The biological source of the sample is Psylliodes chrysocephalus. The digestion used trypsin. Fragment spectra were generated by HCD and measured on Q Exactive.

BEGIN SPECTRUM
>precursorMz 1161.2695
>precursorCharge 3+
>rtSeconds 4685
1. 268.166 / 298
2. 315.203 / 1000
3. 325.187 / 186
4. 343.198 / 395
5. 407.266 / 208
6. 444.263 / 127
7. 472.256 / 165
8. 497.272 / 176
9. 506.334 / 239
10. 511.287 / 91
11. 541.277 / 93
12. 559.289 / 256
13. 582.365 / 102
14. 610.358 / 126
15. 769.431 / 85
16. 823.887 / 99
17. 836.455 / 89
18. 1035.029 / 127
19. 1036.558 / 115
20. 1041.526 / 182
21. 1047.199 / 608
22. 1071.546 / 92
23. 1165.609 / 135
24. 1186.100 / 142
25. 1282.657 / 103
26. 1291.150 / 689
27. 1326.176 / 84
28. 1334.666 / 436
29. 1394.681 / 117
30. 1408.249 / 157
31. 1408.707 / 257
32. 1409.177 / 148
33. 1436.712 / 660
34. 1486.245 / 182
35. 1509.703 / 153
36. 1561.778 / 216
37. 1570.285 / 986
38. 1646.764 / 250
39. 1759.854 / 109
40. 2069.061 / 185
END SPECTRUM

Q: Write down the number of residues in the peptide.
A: Peptide length = 33 residues.

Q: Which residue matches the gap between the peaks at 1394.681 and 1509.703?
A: The separation is 115.022, consistent with aspartate (D) at residue mass 115.027.

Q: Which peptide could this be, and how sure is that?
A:
- TAGIPAVGFSPISNTPVLLHDNDESLNTDVFLK	0.99

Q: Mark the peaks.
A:
m/z 268.166: int GIP
m/z 315.203: a4
m/z 325.187: b4-H2O
m/z 343.198: b4
m/z 407.266: y3
m/z 472.256: int PAVGF
m/z 506.334: y4
m/z 511.287: b6
m/z 559.289: int PAVGFS
m/z 610.358: b7
m/z 823.887: y14++
m/z 836.455: y7
m/z 1035.029: y18++
m/z 1036.558: y9
m/z 1165.609: y10
m/z 1186.100: y21++
m/z 1282.657: y23-NH3++
m/z 1291.150: y23++
m/z 1326.176: y24-NH3++
m/z 1334.666: y24++
m/z 1394.681: y12
m/z 1436.712: y26++
m/z 1486.245: y27++
m/z 1509.703: y13
m/z 1561.778: y29-NH3++
m/z 1570.285: y29++
m/z 1646.764: y14
m/z 1759.854: y15
m/z 2069.061: y18